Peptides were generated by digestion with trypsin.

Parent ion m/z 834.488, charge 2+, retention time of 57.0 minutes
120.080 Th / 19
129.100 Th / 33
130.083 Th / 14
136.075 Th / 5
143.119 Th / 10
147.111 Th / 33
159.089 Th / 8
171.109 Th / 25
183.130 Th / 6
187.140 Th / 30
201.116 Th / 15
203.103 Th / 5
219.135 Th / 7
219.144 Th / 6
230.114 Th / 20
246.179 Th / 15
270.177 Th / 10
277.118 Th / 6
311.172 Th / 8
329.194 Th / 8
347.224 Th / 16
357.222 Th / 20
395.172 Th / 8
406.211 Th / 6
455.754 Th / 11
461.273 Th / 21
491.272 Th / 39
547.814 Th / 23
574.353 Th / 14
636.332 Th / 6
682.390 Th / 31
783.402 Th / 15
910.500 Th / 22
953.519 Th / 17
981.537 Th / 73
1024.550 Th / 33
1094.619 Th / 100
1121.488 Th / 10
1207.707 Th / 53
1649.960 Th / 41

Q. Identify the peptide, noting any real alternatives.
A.
* SIRPLDVEAIINTVK - 99%

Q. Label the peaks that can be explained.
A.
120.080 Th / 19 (unknown)
129.100 Th / 33 (unknown)
130.083 Th / 14 (unknown)
136.075 Th / 5 (unknown)
143.119 Th / 10 (unknown)
147.111 Th / 33 (y1)
159.089 Th / 8 (unknown)
171.109 Th / 25 (unknown)
183.130 Th / 6 (unknown)
187.140 Th / 30 (unknown)
201.116 Th / 15 (unknown)
203.103 Th / 5 (unknown)
219.135 Th / 7 (unknown)
219.144 Th / 6 (unknown)
230.114 Th / 20 (unknown)
246.179 Th / 15 (y2)
270.177 Th / 10 (unknown)
277.118 Th / 6 (unknown)
311.172 Th / 8 (unknown)
329.194 Th / 8 (unknown)
347.224 Th / 16 (y3)
357.222 Th / 20 (b3)
395.172 Th / 8 (unknown)
406.211 Th / 6 (unknown)
455.754 Th / 11 (b8 2+)
461.273 Th / 21 (y4)
491.272 Th / 39 (b9 2+)
547.814 Th / 23 (b10 2+)
574.353 Th / 14 (y5)
636.332 Th / 6 (unknown)
682.390 Th / 31 (b6)
783.402 Th / 15 (unknown)
910.500 Th / 22 (b8)
953.519 Th / 17 (unknown)
981.537 Th / 73 (b9)
1024.550 Th / 33 (unknown)
1094.619 Th / 100 (b10)
1121.488 Th / 10 (unknown)
1207.707 Th / 53 (b11)
1649.960 Th / 41 (unknown)